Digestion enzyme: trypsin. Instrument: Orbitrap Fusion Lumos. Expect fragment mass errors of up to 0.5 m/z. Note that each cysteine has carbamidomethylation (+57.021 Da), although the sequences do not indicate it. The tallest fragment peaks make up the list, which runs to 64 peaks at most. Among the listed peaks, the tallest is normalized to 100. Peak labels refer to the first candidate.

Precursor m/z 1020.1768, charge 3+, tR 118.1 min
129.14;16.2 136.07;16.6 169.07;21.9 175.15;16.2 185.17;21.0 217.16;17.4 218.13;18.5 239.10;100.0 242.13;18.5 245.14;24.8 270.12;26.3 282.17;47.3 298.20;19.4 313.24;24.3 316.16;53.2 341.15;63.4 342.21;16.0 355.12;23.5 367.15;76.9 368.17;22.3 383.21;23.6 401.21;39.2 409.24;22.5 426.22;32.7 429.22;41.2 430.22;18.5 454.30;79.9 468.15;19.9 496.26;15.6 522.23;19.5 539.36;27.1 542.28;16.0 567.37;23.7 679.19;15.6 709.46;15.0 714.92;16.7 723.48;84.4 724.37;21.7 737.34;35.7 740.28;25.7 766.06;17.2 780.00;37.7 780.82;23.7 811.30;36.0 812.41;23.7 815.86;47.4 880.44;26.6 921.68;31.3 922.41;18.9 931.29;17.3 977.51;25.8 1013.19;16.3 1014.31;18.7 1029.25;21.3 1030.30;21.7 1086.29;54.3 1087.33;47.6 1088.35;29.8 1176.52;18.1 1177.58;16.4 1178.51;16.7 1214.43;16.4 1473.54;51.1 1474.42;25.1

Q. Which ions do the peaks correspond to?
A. 175.15 -> y1+ +R, 740.28 -> y6+, 811.30 -> y7+ +A, 1029.25 -> y9+ +SM, 1086.29 -> y10+ +G, 239.10 -> b2+ +TH, 367.15 -> b3+ +Q, 723.48 -> b15++, 780.00 -> b16++ +L, 815.86 -> b17++ +A, 880.44 -> b18++ +E, 921.68 -> y18++ or b19-H2O++, 136.07 -> immonium Y, 368.17 -> b3+ isotope, 812.41 -> y7+ isotope, 1087.33 -> y10+ isotope

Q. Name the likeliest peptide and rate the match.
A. THQPFGLLHGGASAALAETLGSMAGYLMTR (0.99)

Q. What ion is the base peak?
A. That peak, m/z 239.10, is b2+: the first 2 residues (TH), charge 1+.

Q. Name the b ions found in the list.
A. b2, b3, b15, b16, b17 and b18.